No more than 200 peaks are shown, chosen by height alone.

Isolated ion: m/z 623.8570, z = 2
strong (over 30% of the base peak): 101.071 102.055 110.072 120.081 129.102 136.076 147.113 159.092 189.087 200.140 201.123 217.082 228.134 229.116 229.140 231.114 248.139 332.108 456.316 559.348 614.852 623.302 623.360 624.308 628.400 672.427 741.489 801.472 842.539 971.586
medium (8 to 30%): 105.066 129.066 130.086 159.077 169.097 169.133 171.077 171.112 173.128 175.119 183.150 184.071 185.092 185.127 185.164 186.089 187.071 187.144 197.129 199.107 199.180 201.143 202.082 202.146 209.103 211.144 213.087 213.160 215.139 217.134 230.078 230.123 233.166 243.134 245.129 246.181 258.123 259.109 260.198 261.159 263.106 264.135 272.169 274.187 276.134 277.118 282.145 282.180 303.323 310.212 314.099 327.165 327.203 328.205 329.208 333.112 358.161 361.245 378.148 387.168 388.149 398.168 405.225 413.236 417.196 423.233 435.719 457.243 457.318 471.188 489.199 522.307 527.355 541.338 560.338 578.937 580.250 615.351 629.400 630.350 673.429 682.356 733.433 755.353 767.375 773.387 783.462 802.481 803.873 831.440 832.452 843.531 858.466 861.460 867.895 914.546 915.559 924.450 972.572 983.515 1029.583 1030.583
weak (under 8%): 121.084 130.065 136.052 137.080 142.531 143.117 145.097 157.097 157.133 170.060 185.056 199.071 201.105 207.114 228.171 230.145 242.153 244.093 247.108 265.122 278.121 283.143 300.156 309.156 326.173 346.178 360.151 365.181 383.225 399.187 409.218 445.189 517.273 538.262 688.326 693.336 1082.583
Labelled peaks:
101.071,a(1)
102.055,Imm-E
120.081,Imm-F
121.084,Imm-F M+1
129.102,y(1)-18
130.086,y(1)-17
147.113,y(1)
228.171,y(2)-18
246.181,y(2)
248.139,a(2)
258.123,b(2)-18
259.109,b(2)-17
276.134,b(2)
282.180,internal APL
310.212,internal PLV
387.168,b(3)-18
388.149,b(3)-17
456.316,y(4)
457.318,y(4) M+1
489.199,b(4)-17
527.355,y(5)
614.852,p-18^2
615.351,p-18^2 M+1
628.400,y(6)
629.400,y(6) M+1
741.489,y(7)
773.387,b(7)-18
842.539,y(8)
971.586,y(9)
983.515,b(9)-18
1082.583,b(10)-18
Leading candidate: QFETLTAPLVK
Est. probability: 99%
Calculated monoisotopic mass: 1245.6969 Da
Matched intensity: 27%
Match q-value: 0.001
Precursor neutral mass: 1245.699 Da
Residues the ladder does not order: Q1-F2, P8-L9

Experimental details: Protease used: trypsin. The experiment used HCD for fragmentation.